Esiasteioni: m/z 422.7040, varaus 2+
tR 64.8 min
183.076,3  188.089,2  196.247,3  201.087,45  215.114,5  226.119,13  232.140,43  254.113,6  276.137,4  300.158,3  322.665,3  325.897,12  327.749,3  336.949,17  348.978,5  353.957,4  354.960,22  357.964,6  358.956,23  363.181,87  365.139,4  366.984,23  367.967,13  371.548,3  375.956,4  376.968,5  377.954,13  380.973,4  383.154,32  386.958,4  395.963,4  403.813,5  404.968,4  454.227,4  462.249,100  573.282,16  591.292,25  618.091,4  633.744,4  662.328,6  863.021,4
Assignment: [-17.0265]-QAAEVMGR (0.99)
Modifications: cyclisation to pyroglutamate on the N-terminus
Monoisotopic mass: 843.3909 Da
Intensity explained: 65%
Bonds covered: 5 of 7
Protein: Stalled ribosome sensor GCN1 (GCN1, Q92616)
Position in protein: 1193-1200
Organism: Homo sapiens
Neutral mass: 843.393 Da
Annotated peaks:
183.076,3 [b2]  188.089,2 [?]  196.247,3 [?]  201.087,45 [int. AE]  215.114,5 [y2-NH3]  226.119,13 [a3]  232.140,43 [y2]  254.113,6 [b3]  276.137,4 [?]  300.158,3 [?]  322.665,3 [y6-H2O^2]  325.897,12 [?]  327.749,3 [?]  336.949,17 [?]  348.978,5 [?]  353.957,4 [?]  354.960,22 [?]  357.964,6 [?]  358.956,23 [?]  363.181,87 [y3]  365.139,4 [?]  366.984,23 [?]  367.967,13 [?]  371.548,3 [?]  375.956,4 [?]  376.968,5 [?]  377.954,13 [?]  380.973,4 [?]  383.154,32 [b4]  386.958,4 [?]  395.963,4 [?]  403.813,5 [?]  404.968,4 [?]  454.227,4 [?]  462.249,100 [y4]  573.282,16 [y5-H2O]  591.292,25 [y5]  618.091,4 [?]  633.744,4 [?]  662.328,6 [y6]  863.021,4 [?]

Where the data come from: The sample is from Homo sapiens. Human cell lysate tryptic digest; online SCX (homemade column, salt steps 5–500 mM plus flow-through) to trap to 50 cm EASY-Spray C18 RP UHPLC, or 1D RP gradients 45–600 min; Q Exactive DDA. Experimental condition: run type: fraction series; material: cell lysate tryptic digest; method: 2D SCX-RP UHPLC-MS/MS, long gradients; fraction: SCX 5 mM salt step. For digestion, trypsin was used. Fragmentation method: HCD.